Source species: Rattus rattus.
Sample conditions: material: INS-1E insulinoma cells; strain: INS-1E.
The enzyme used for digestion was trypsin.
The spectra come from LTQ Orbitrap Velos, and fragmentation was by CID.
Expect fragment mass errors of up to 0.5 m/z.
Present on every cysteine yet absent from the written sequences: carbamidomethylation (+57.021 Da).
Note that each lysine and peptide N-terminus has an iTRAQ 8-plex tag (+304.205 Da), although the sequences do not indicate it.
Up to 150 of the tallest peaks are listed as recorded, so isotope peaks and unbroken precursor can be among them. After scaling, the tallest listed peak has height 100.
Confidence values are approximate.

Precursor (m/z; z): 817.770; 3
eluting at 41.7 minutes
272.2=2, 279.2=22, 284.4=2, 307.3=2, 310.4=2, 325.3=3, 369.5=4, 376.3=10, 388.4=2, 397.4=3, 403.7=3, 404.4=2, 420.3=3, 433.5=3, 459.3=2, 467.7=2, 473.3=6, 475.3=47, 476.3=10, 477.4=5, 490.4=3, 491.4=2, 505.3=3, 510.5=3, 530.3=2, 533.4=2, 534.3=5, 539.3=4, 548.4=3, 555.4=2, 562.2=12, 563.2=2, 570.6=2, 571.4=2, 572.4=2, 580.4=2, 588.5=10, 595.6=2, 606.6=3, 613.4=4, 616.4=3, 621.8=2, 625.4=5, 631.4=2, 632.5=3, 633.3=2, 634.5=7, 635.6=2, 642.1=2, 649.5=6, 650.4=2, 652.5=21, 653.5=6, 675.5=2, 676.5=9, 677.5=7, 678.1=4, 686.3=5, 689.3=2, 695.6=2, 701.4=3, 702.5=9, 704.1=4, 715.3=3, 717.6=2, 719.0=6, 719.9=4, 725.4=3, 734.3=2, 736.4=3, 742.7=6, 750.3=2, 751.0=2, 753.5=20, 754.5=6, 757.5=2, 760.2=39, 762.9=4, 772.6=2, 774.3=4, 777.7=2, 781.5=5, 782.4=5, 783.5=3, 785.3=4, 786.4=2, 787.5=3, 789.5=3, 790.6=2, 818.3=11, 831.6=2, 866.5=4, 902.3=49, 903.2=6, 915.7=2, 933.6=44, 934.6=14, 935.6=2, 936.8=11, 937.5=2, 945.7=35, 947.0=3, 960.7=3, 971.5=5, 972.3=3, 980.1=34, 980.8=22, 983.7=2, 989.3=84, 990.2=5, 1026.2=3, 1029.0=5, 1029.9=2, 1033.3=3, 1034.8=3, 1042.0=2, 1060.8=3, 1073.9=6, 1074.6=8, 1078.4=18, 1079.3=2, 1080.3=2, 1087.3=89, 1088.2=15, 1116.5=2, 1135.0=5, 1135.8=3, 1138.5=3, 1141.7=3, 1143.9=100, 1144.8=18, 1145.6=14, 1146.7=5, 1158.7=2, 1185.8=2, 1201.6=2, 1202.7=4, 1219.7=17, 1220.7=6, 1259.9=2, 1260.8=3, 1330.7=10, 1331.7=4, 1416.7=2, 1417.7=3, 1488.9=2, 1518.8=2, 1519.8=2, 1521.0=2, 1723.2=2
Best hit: ATAQQEPDGKPASSPVIM[+15.9949]
Confidence in the match: almost certain
Not ruled out: n/a
Protein match: Coatomer subunit beta' (Copb2, O35142)
Protein positions: 847-864
Peptide ends: one end was not made by the enzyme
Ion assignments:
- b17(2+), 1143.9
- b16(2+), 1087.3
- b14(2+), 989.3
- b12(2+), 902.3
- y4, 475.3
- b6, 933.6
- y12(2+), 760.2
- b13(2+), 945.7
- b14-H2O(2+), 980.1
- y2, 279.2
- b16-H2O(2+) or b16-NH3(2+), 1078.4
- b6 M+1, 934.6
- y5, 562.2
- b13-H2O(2+), 936.8
- y4 M+1, 476.3
- b1, 376.3
- y11-H2O(2+) or y7-H2O, 702.5
- b4, 676.5
- y6, 649.5
- y9(2+), 625.4
- b11(2+), 866.5
- b9, 1202.7
- b5-NH3, 787.5
- b3, 548.4
- y6 M+1, 650.4
- y12, 1518.8
- y5 M+1, 563.2
- y12 M+1, 1519.8